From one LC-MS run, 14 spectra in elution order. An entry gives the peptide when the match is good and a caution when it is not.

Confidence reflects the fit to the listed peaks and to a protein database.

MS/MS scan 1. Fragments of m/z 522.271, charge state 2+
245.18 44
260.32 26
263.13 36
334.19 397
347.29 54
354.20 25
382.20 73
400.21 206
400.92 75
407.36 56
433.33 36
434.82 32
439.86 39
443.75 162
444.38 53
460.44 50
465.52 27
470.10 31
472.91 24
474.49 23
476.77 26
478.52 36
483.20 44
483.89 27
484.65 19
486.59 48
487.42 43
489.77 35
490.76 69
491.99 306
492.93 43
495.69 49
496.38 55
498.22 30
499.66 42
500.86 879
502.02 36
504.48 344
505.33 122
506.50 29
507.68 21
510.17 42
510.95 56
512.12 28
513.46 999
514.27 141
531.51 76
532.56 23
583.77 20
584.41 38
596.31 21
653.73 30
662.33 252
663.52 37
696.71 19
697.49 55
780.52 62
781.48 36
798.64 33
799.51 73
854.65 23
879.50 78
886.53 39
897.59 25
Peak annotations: 245.18 b2, 347.29 y3, 354.20 a3, 382.20 b3, 443.75 y8 2+, 460.44 y4, 513.46 precursor-H2O 2+, 531.51 y5, 532.56 y5 isotope, 584.41 b5, 662.33 y6, 663.52 y6 isotope, 697.49 b6, 780.52 b7-H2O, 799.51 y7, 879.50 b8-H2O, 886.53 y8, 897.59 b8
Candidates, best first: {"[Carbamyl]-NSHMALTVK": 0.85, "none of these": 0.15}
Observed mass: 1042.527 Da

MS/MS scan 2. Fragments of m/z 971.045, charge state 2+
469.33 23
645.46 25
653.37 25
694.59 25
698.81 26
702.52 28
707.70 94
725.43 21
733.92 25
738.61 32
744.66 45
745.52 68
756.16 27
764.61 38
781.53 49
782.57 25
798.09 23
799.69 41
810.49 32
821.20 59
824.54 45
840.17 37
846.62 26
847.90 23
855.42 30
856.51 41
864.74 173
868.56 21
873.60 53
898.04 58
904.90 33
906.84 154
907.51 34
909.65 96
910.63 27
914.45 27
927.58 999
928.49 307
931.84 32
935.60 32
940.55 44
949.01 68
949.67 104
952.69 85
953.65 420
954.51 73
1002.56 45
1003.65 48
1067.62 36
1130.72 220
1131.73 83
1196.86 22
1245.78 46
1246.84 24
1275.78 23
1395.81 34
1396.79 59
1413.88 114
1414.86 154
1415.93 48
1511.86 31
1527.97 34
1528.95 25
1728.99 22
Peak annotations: 645.46 y6, 707.70 y13 2+, 744.66 y7, 764.61 y14 2+, 810.49 b8, 821.20 y15 2+, 864.74 y16 2+, 873.60 y8, 1002.56 y9, 1067.62 b10, 1130.72 y10, 1131.73 y10 isotope, 1245.78 y11, 1246.84 y11 isotope, 1395.81 y13-H2O, 1396.79 y13-NH3, 1413.88 y13, 1527.97 y14, 1528.95 y14 isotope
Candidates, best first: {"IVSINPADKEEVVGRVSK selected as M+1": 0.98}
Observed mass: 1940.075 Da (M+1 peak)

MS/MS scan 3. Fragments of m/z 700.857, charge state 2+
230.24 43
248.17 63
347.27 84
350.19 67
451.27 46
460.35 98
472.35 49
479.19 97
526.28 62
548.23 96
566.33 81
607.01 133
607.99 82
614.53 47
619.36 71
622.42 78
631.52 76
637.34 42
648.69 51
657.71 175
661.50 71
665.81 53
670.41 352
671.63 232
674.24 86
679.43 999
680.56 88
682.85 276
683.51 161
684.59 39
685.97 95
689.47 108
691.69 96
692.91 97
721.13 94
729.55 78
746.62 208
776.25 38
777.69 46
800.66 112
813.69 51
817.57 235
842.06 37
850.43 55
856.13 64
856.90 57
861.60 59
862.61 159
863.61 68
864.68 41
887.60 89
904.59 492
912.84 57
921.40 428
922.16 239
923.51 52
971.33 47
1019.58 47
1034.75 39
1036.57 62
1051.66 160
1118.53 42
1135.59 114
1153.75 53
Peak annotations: 230.24 y2-H2O, 248.17 y2, 347.27 y3, 350.19 b3, 460.35 y4, 479.19 b4-H2O, 566.33 b5-H2O, 614.53 y5-NH3, 631.52 y5, 637.34 b6-H2O, 729.55 y6-NH3, 746.62 y6, 817.57 y7, 887.60 y8-NH3, 904.59 y8, 923.51 b8-H2O, 1036.57 b9-H2O, 1051.66 y9, 1135.59 b10-H2O, 1153.75 b10
Candidates, best first: {"EGYFSADK[Carbamyl]LVTK": 0.90}
Observed mass: 1399.699 Da

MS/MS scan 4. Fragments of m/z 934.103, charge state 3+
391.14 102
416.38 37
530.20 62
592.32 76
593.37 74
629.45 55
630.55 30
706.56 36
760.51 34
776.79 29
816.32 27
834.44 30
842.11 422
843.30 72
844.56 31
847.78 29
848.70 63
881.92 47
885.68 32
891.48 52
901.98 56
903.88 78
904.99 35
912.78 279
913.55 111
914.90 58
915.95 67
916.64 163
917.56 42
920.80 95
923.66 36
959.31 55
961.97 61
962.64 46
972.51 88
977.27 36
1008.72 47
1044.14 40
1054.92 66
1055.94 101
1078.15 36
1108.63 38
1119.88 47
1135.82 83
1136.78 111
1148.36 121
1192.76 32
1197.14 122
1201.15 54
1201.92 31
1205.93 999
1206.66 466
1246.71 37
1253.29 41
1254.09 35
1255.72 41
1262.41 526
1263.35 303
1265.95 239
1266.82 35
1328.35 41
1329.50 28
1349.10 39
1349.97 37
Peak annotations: 391.14 b3, 416.38 y4, 530.20 y5, 629.45 y6, 630.55 y6 isotope, 842.11 y22 3+, 912.78 y16 2+, 914.90 b15 2+, 959.31 b8-H2O, 961.97 y17 2+, 972.51 y9, 977.27 b8, 1054.92 y18 2+, 1135.82 b19 2+, 1148.36 y20 2+, 1205.93 y21 2+, 1262.41 y22 2+
Candidates, best first: {"NYIN[Deamidated]GEWVESKTDQYEDVVNPATK": 0.98}
Observed mass: 2799.287 Da

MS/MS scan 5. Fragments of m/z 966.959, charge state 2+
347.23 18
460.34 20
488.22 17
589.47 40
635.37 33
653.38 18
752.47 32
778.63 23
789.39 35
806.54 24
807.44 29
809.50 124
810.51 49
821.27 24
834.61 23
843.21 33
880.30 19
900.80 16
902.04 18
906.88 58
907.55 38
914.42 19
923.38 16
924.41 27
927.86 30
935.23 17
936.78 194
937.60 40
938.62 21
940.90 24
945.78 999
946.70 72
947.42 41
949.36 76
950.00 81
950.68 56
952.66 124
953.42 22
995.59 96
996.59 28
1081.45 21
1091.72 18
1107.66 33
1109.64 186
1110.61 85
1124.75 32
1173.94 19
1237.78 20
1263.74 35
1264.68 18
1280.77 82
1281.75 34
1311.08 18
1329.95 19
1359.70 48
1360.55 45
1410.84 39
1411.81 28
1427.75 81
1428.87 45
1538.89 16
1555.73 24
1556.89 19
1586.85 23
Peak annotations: 460.34 y4, 589.47 y5, 635.37 b6-H2O, 653.38 b6, 752.47 y6, 778.63 y13 2+, 806.54 b7-H2O, 807.44 b7-NH3, 809.50 y7, 810.51 y7 isotope, 843.21 y14 2+, 995.59 y8, 996.59 y8 isotope, 1107.66 b9-NH3, 1109.64 y9, 1110.61 y9 isotope, 1124.75 b9, 1263.74 y10-NH3, 1264.68 y10-NH3 isotope, 1280.77 y10, 1281.75 y10 isotope, 1410.84 y11-NH3, 1411.81 y11-NH3 isotope, 1427.75 y11, 1428.87 y11 isotope, 1555.73 y13, 1556.89 y13 isotope, 1586.85 b13
Candidates, best first: {"FTEGAFK[Carbamyl]NWGYELAEK": 0.90}
Observed mass: 1931.903 Da

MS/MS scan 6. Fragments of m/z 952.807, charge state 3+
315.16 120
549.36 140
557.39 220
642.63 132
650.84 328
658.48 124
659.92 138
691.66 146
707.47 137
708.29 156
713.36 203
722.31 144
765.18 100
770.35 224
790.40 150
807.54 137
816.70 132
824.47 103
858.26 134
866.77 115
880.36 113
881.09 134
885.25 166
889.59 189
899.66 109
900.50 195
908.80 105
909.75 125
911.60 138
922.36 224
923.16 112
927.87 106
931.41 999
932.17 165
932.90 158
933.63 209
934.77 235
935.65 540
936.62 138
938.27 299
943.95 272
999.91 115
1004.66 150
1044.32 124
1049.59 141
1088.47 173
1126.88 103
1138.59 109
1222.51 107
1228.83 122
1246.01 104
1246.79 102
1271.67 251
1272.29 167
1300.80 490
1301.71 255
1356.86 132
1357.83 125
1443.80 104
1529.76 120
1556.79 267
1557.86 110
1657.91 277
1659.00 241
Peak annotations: 315.16 y3, 650.84 y12 2+, 707.47 y13 2+, 713.36 b14-H2O 2+, 722.31 b14 2+, 770.35 y7, 858.26 b9, 885.25 y16 2+, 933.63 y8, 999.91 y18 2+, 1004.66 y9, 1044.32 b20 2+, 1049.59 y19 2+, 1088.47 b11, 1222.51 b23 2+, 1271.67 b24 2+, 1300.80 y12, 1301.71 y12 isotope, 1443.80 b14, 1556.79 b15, 1557.86 b15 isotope
Candidates, best first: {"NQGGDSSIVDDPSK[Carbamyl]LPQAAYQIDVPAK": 0.40, "none of these": 0.60}
Observed mass: 2855.399 Da

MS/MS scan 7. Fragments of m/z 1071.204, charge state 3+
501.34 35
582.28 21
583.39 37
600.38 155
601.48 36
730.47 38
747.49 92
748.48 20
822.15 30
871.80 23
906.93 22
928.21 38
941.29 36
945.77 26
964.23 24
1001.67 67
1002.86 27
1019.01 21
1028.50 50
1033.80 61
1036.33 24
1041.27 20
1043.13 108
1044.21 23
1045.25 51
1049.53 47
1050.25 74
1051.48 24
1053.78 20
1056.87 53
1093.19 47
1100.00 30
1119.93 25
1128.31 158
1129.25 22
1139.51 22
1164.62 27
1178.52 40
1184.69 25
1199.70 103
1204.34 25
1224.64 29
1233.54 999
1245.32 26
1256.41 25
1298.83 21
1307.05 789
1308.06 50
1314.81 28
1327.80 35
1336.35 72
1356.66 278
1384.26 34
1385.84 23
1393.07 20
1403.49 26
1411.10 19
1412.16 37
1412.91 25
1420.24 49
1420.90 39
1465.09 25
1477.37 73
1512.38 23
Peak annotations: 501.34 b4, 600.38 b5, 601.48 b5 isotope, 730.47 b6-NH3, 747.49 b6, 748.48 b6 isotope, 822.15 y15 2+, 964.23 y18 2+, 1001.67 y9, 1002.86 y9 isotope, 1043.13 y20 2+, 1128.31 y22 2+, 1164.62 y10, 1233.54 y24 2+, 1307.05 y25 2+, 1356.66 y26 2+
Candidates, best first: {"[Carbamidomethyl]-SDLQVFPIGLGTNAVGGHNLYPNLNEETGK": 0.35, "none of these": 0.65}
Observed mass: 3210.590 Da

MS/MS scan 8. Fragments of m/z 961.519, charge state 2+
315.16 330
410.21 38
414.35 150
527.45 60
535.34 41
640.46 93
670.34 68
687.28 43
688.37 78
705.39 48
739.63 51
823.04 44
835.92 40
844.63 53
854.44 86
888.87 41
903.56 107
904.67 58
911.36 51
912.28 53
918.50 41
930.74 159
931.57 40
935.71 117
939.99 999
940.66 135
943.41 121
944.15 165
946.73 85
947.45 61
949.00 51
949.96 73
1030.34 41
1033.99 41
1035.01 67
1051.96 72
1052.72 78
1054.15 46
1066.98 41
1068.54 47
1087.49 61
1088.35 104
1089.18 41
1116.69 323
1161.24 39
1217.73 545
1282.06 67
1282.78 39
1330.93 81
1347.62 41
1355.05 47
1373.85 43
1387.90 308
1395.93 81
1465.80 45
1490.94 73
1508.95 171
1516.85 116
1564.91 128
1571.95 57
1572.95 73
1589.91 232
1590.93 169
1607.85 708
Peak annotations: 315.16 y3, 414.35 y4, 527.45 y5, 535.34 b4, 640.46 y6, 687.28 b6-H2O, 688.37 b6-NH3, 705.39 b6, 739.63 y7, 823.04 y15 2+, 854.44 y8, 1068.54 b9, 1116.69 y10, 1217.73 y11, 1282.78 b11, 1330.93 y12, 1387.90 y13, 1395.93 b12, 1490.94 b13-H2O, 1508.95 b13, 1516.85 y14, 1589.91 b14-H2O, 1590.93 b14-H2O isotope, 1607.85 b14
Candidates, best first: {"[Carbamyl]-FSKEGLTFDDVLLVPAK": 0.60, "FSK[Carbamyl]EGLTFDDVLLVPAK": 0.25}
Observed mass: 1921.023 Da

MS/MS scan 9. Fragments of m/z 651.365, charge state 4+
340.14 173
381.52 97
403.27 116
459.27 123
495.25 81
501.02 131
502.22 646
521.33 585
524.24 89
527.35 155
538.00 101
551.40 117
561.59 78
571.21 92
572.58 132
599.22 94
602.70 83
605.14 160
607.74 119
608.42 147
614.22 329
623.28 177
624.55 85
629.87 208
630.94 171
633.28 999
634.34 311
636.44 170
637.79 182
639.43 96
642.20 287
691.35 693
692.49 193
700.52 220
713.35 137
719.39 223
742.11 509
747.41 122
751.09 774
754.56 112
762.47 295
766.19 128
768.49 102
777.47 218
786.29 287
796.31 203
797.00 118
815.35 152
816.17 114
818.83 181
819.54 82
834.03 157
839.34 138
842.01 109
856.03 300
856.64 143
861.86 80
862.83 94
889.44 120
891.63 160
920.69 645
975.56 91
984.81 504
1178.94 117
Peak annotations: 521.33 y5, 551.40 y11 2+, 691.35 y7, 692.49 y7 isotope, 700.52 b12 2+, 742.11 b13-H2O 2+, 751.09 b13 2+, 762.47 y8, 856.03 b15 2+, 891.63 y9, 920.69 b16 2+, 984.81 b18 2+, 1178.94 b22 2+
Candidates, best first: {"LPLYGQELTRDITPIEAGIGFAVK selected as M+1": 0.90}
Observed mass: 2601.431 Da (M+1 peak)

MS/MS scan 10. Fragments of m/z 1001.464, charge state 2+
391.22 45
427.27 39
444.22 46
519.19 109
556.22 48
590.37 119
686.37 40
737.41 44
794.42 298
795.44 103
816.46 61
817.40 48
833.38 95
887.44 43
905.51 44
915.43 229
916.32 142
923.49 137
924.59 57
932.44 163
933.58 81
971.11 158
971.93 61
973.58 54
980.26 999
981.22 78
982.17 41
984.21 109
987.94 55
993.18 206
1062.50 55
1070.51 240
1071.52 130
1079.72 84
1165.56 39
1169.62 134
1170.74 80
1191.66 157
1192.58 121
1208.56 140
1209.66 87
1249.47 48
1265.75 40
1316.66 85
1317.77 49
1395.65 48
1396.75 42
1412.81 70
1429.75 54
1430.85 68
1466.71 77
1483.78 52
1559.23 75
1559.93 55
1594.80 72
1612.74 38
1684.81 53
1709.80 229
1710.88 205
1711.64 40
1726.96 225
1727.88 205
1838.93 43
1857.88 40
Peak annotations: 391.22 y3, 427.27 b3-NH3, 519.19 y5, 556.22 b4-NH3, 590.37 y6, 686.37 b5, 737.41 y7, 794.42 y8, 795.44 y8 isotope, 816.46 b6-NH3, 833.38 b6, 905.51 y9-H2O, 915.43 b7-NH3, 916.32 b7-NH3 isotope, 923.49 y9, 924.59 y9 isotope, 932.44 b7, 933.58 b7 isotope, 1062.50 b8-NH3, 1070.51 y10, 1071.52 y10 isotope, 1079.72 b8, 1169.62 y11, 1170.74 y11 isotope, 1191.66 b9-NH3, 1192.58 b9-NH3 isotope, 1208.56 b9, 1209.66 b9 isotope, 1265.75 b10, 1316.66 y12, 1317.77 y12 isotope, 1395.65 b11-NH3, 1396.75 b11-NH3 isotope, 1429.75 y13, 1466.71 b12-NH3, 1483.78 b12, 1594.80 b14-NH3, 1709.80 b15-NH3, 1710.88 b15-NH3 isotope, 1726.96 b15, 1727.88 b15 isotope, 1838.93 b16-NH3
Candidates, best first: {"[Carbamyl]-ERDELFVFEGFAGADEK": 0.90}
Observed mass: 2000.913 Da

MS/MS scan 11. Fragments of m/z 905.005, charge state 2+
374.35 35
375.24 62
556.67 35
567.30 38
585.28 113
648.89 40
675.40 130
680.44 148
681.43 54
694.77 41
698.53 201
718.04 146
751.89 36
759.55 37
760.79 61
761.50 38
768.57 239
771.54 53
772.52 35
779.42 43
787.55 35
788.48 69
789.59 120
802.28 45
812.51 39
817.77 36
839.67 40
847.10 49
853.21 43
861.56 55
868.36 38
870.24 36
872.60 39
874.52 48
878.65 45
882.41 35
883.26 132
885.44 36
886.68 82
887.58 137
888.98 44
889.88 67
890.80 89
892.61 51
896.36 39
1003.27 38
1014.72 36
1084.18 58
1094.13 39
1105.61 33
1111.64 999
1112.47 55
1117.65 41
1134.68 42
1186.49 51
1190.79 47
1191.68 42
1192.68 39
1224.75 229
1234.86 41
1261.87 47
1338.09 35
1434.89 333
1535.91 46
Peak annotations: 374.35 y4, 375.24 b3, 567.30 b5-H2O, 585.28 b5, 675.40 y7, 680.44 b6-H2O, 698.53 b6, 718.04 y14 2+, 768.57 y15 2+, 788.48 y8, 1014.72 y10, 1111.64 y11, 1112.47 y11 isotope, 1134.68 b10, 1224.75 y12, 1434.89 y14, 1535.91 y15
Candidates, best first: {"[Carbamidomethyl]-SETPILPILIGDEGVAK": 0.50, "SE[Carbamidomethyl]TPILPILIGDEGVAK": 0.15, "none of these": 0.35}
Observed mass: 1807.995 Da

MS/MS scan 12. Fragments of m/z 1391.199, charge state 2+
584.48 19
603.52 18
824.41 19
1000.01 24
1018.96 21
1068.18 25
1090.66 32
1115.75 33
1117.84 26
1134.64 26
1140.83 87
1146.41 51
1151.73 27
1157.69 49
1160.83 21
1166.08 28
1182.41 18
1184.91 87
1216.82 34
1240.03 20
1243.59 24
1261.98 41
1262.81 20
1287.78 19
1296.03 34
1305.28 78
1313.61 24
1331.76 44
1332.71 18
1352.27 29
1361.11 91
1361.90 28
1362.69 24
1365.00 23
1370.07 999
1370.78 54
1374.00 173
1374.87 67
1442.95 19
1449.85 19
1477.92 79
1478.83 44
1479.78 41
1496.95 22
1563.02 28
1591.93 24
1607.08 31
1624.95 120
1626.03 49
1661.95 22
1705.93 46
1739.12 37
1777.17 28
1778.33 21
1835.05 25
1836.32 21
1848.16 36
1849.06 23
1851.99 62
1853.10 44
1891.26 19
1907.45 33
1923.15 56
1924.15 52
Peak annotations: 584.48 b5-H2O, 603.52 y5, 1140.83 b11-NH3, 1157.69 b11, 1160.83 y10, 1184.91 y22 2+, 1287.78 b12-NH3, 1374.00 b13-H2O or y12-NH3, 1477.92 y13, 1478.83 y13 isotope, 1607.08 y14-H2O, 1624.95 y14, 1626.03 y14 isotope, 1835.05 y16-NH3, 1851.99 y16, 1853.10 y16 isotope, 1923.15 y17
Candidates, best first: {"[Carbamyl]-IQETSGSIANLFSETSRSVQELVDK": 0.35, "none of these": 0.65}
Observed mass: 2780.383 Da

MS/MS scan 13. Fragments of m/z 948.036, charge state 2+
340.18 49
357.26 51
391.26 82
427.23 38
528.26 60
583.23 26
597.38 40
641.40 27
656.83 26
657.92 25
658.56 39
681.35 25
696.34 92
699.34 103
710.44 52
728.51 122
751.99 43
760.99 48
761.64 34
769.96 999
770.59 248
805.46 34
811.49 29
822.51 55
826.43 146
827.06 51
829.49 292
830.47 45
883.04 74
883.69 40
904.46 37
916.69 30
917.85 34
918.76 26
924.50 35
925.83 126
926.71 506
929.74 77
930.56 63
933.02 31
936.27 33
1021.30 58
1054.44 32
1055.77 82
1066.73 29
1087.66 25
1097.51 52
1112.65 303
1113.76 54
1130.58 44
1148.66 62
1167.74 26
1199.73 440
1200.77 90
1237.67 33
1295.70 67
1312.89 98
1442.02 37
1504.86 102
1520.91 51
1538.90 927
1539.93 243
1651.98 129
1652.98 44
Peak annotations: 340.18 b3-NH3, 357.26 b3, 391.26 y3, 583.23 b5, 641.40 y5, 656.83 y12 2+, 696.34 b6, 710.44 y6-H2O, 728.51 y6, 769.96 y14 2+, 811.49 y7-H2O, 822.51 b8-H2O, 826.43 y15 2+ or b15 2+, 829.49 y7, 830.47 y7 isotope, 883.04 y16 2+, 924.50 y8-H2O, 1055.77 y9, 1066.73 b10, 1112.65 y10, 1113.76 y10 isotope, 1167.74 b11, 1199.73 y11, 1200.77 y11 isotope, 1295.70 y12-NH3, 1312.89 y12, 1504.86 b14, 1520.91 y14-H2O, 1538.90 y14, 1539.93 y14 isotope, 1651.98 y15 or b15
Candidates, best first: {"[Carbamyl]-SLLPELSGLITSLHFPK": 0.80, "none of these": 0.20}
Observed mass: 1894.057 Da

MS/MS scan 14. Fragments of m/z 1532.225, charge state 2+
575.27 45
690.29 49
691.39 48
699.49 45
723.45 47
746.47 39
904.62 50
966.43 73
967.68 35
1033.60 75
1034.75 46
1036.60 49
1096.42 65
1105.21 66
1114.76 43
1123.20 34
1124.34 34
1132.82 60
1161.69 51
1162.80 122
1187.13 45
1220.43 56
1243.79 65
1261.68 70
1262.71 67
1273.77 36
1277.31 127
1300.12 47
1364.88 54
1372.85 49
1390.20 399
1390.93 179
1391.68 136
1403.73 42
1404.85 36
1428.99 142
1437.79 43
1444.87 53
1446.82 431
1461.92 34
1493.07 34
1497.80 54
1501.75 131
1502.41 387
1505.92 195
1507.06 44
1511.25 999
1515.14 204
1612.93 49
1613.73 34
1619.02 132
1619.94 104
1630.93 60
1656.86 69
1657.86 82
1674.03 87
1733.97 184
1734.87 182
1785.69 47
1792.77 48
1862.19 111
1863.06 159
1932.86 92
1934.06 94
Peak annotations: 904.62 y8, 1033.60 y9, 1034.75 y9 isotope, 1105.21 y19 2+, 1114.76 y10-H2O, 1132.82 y10, 1162.80 y20 2+, 1220.43 y21 2+, 1243.79 y11-H2O, 1261.68 y11, 1262.71 y11 isotope, 1372.85 y12-H2O, 1390.93 y12, 1428.99 b12-NH3, 1505.92 y13, 1507.06 y13 isotope, 1619.02 y14, 1619.94 y14 isotope, 1656.86 b14-NH3, 1657.86 b14-NH3 isotope, 1674.03 b14, 1733.97 y15, 1734.87 y15 isotope, 1862.19 y16, 1932.86 y17, 1934.06 y17 isotope
Candidates, best first: {"[Carbamyl]-ELPELDDEFAKDIDEEVETLAELTEK": 0.70, "none of these": 0.30}
Observed mass: 3062.435 Da

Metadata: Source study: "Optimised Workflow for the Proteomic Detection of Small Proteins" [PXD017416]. Organism of origin: Bacillus subtilis subsp. subtilis str. 168. Sample details: strain: 168 trp+; material: cells; extract: Lys-C digest; method: LTQ Orbitrap Elite, CID. Fragmentation was done with CID. Expect fragment mass errors of up to 0.5 m/z.